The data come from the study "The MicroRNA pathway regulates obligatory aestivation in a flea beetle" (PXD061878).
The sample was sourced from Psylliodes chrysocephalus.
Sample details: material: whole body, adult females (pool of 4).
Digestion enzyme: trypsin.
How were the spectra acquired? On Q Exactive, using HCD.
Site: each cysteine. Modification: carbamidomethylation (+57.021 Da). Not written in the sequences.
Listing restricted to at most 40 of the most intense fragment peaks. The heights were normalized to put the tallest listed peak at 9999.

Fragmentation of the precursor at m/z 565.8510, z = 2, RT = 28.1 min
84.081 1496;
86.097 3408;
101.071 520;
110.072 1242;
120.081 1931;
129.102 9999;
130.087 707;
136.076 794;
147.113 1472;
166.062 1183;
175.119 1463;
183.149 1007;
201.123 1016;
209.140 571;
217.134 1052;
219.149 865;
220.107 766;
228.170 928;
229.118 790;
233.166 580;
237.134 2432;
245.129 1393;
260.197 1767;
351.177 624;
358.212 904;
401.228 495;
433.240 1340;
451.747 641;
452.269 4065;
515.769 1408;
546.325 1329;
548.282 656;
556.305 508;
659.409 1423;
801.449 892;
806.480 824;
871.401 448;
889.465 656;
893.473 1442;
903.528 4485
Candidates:
  KVPFIIGQTK (0.99)
Calculated mass: 1129.6859 Da; Error: +1.3 ppm; Protein match: Carboxylic ester hydrolase (PSYICH_LOCUS3171, A0A9P0CPX3); Residues: 328-337; Protein's organism: Psylliodes chrysocephalus; Order not fixed by the main ion series: K1-V2, G7-T9
Identified fragments: 147.113 y1 +K, 433.240 y4 +GQT, 546.325 y5 +I, 659.409 y6 +I, 806.480 y7 +F, 903.528 y8 +P, 452.269 y8^2, 228.170 b2 +KV, 129.102 y1-H2O, 130.087 y1-NH3, 358.212 y3-H2O, 84.081 imm K-NH3, 86.097 imm L/I, 101.071 imm Q, 120.081 imm F